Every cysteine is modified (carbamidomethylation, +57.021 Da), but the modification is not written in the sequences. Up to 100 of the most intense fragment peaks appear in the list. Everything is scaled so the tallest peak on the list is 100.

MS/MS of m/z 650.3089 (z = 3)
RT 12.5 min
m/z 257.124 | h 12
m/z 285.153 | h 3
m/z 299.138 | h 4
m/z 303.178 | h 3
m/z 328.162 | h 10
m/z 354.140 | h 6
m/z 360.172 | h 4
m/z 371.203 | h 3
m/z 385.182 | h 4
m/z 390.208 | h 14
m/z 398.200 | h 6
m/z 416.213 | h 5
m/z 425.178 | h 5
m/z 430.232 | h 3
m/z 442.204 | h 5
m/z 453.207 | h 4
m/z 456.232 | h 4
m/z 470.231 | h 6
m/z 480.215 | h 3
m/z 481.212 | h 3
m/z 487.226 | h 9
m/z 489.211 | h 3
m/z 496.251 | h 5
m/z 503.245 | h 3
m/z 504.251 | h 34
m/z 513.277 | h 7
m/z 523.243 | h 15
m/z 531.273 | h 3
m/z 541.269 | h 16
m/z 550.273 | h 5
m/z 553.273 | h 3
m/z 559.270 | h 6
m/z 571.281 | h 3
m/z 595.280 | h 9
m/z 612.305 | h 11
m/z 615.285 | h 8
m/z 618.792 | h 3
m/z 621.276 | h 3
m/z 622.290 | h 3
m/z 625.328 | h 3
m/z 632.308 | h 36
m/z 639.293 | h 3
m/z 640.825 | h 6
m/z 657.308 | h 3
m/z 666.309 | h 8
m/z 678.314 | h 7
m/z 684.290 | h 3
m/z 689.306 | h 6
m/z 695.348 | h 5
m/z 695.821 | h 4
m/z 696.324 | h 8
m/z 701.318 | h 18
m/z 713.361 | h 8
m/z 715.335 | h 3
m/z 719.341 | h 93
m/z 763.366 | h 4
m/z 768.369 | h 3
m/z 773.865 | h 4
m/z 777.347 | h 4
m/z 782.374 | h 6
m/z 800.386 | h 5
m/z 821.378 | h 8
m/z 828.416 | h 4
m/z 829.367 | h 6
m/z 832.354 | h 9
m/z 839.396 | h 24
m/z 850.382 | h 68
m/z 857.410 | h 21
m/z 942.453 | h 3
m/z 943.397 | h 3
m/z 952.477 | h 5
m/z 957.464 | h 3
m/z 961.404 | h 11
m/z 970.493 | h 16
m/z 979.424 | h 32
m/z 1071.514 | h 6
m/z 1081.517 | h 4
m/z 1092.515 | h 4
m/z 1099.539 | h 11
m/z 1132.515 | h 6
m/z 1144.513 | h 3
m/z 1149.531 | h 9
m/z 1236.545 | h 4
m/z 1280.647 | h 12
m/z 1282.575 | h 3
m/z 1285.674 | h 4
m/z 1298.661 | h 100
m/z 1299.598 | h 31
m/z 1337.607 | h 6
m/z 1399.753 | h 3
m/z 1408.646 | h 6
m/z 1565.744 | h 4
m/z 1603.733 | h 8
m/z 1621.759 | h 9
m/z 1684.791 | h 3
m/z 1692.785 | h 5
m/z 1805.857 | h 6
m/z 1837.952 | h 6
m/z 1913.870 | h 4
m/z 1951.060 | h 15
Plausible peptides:
* AANAGGVATSGLEMSQNSQR (99%)
Formula: C76H129N27O31S; Matched intensity: 61%; Backbone bonds with an ion: 16 of 19; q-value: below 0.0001; Source protein: Glutamate dehydrogenase (Amuc_2051, B2UP90); Location: 371-390; Protein's organism: Akkermansia muciniphila; Order not shown by the fragments: A1-N3, Q19-R20
Ion assignments: 257.124 [b3], 285.153 [int AGGV], 303.178 [y2], 328.162 [b4], 360.172 [y6²⁺], 385.182 [b5], 390.208 [y3], 425.178 [b6-NH3], 442.204 [b6], 481.212 [y8-H2O²⁺], 487.226 [y4-NH3], 504.251 [y4], 513.277 [a7], 541.269 [b7], 595.280 [b8-NH3], 612.305 [b8], 615.285 [y5-NH3], 632.308 [y5], 695.348 [b9-H2O], 695.821 [y13-H2O²⁺], 696.324 [b9-NH3], 713.361 [b9], 719.341 [y6], 773.865 [y15-H2O²⁺], 782.374 [b10-H2O], 800.386 [b10], 839.396 [b11-H2O], 850.382 [y7], 857.410 [b11], 952.477 [b12-H2O], 961.404 [y8-H2O], 970.493 [b12], 979.424 [y8], 1081.517 [b13-H2O], 1092.515 [y9], 1099.539 [b13], 1149.531 [y10], 1299.598 [b15-H2O], 1337.607 [y12], 1408.646 [y13], 1603.733 [y16-H2O], 1621.759 [y16], 1692.785 [y17]
Probable co-eluting peptide: KVELYYSPDGK [z=2] - 416.213 [y4], 503.245 [y5], 666.309 [y6], 829.367 [y7], 942.453 [y8]

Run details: The sample was prepared from Akkermansia muciniphila ATCC BAA-835. The sample: strain: ATCC BAA-835; treatment: monoculture; medium: BHI base medium; material: cell pellet; time: 24 h. Enzyme used for proteolysis: trypsin. For these measurements the instrument was timsTOF Pro.